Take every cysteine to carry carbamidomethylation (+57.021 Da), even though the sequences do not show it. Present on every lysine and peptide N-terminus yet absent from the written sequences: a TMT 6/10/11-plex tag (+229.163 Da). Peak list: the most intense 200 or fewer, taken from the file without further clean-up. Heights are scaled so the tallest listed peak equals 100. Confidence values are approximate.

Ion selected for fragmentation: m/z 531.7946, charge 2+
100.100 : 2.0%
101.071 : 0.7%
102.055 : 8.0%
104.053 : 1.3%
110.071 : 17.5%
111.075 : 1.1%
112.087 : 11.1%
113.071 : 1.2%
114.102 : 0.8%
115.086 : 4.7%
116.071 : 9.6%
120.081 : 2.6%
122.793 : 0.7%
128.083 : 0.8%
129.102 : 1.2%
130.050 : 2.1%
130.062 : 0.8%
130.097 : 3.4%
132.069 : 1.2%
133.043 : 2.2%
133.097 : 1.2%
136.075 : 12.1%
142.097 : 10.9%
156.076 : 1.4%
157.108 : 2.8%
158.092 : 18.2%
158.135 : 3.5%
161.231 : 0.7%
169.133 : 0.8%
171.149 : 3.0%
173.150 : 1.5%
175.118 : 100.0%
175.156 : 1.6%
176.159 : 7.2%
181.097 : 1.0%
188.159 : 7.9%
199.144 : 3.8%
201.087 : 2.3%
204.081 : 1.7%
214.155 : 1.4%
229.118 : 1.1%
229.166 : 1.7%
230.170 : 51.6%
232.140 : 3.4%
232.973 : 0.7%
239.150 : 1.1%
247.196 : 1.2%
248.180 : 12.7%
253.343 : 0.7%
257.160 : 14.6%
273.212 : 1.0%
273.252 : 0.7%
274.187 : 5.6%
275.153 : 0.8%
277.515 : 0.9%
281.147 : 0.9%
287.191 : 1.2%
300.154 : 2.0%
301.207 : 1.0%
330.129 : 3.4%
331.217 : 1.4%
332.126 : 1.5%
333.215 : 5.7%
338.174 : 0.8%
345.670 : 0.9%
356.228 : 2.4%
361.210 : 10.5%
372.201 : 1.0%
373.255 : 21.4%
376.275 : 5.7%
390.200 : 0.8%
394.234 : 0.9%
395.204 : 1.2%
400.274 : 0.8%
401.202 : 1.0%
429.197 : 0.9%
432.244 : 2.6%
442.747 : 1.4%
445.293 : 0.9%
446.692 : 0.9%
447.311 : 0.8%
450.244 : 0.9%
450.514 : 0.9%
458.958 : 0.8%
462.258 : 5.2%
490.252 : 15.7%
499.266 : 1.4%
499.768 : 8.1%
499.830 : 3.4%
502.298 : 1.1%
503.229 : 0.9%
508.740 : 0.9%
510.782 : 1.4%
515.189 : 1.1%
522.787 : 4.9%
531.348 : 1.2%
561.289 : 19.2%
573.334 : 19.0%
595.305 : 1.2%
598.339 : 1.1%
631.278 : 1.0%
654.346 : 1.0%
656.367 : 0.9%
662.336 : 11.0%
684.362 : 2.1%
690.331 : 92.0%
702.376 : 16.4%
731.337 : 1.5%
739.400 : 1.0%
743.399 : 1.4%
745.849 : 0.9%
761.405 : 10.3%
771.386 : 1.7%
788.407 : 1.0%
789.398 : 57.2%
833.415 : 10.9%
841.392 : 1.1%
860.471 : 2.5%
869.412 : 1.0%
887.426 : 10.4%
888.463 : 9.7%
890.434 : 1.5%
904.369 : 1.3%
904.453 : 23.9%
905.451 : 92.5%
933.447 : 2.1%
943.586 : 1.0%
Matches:
- MEAEVVR, almost certain
Formula: C42[13C]4H80N11[15N]O14S
Theoretical neutral mass: 1061.5742 Da
Error: +0.4 ppm
Share of listed intensity explained: 62%
Bonds covered: 6 of 6
Measured neutral mass: 1061.575 Da
Peak assignments: 175.118: y1, 274.187: y2, 373.255: y3, 502.298: y4, 573.334: y5, 702.376: y6, 361.210: b1, 490.252: b2, 561.289: b3, 690.331: b4, 789.398: b5, 888.463: b6, 157.108: y1-H2O, 158.092: y1-NH3, 257.160: y2-NH3, 356.228: y3-NH3, 684.362: y6-H2O, 771.386: b5-H2O, 333.215: a1, 462.258: a2, 662.336: a4, 761.405: a5, 860.471: a6, 522.787: parent-H2O²⁺, 171.149: int. VV-CO, 199.144: int. VV, 201.087: int. EA, 229.118: int. EV, 300.154: int. AEV, 330.129: int. EAE, 429.197: int. EAEV, 102.055: imm. E, 104.053: imm. M, 112.087: imm. R-NH3, 230.170: cleaved tag

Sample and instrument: Sample source (organism): Nematostella vectensis. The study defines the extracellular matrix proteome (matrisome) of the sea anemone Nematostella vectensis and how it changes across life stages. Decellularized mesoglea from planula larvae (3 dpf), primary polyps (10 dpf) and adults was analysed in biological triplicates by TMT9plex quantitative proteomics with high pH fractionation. Experimental condition: material: decellularized mesoglea (extracellular matrix). Digested with trypsin. Spectrometer: Q Exactive.